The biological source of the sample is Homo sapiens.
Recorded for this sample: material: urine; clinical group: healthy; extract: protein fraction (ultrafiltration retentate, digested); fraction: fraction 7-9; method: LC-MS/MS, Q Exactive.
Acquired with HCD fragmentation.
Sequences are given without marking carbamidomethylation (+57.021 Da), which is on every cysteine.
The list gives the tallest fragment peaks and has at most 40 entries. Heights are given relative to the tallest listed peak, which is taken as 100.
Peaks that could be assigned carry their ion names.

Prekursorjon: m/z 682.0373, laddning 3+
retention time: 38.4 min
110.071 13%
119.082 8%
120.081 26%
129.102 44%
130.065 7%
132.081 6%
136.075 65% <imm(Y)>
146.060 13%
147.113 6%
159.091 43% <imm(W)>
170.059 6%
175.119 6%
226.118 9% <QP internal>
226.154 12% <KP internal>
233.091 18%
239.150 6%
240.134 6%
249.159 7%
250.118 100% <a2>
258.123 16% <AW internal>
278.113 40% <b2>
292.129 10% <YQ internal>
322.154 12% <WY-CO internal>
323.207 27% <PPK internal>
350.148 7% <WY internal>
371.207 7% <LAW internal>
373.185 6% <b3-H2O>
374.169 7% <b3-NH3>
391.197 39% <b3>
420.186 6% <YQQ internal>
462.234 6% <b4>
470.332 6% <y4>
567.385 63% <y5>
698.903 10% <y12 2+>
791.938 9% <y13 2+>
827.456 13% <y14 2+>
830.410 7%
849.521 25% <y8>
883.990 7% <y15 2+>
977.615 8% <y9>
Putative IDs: {"NYLAWYQQKPGQPPKLL": "99%"}
Modifications: none
Molecular formula: C98H146N24O24
Monoisotopic mass: 2043.0942 Da
Cleavages seen: 8 of 16
Residues whose order the peaks leave open: N1-Y2, Y6-Q8, P10-Q12, P14-L17